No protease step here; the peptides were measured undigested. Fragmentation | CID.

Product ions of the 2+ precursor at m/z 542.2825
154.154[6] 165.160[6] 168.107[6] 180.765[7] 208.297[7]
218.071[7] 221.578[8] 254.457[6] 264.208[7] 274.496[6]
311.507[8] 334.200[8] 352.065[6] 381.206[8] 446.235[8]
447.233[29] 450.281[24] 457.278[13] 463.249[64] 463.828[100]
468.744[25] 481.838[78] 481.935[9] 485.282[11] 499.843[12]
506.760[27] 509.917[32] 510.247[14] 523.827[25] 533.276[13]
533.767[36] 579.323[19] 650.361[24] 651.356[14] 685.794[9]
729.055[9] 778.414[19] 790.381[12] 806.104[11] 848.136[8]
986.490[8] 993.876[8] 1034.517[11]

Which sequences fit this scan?
ASFQAERKF
Estimated probability: 99%

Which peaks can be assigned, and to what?
y7^2	463.249
parent-NH3^2	533.767
y8^2	506.760
y3	450.281
y5	650.361
y4	579.323
y6	778.414
parent-H2O^2	533.276
b7	790.381
AERK internal	485.282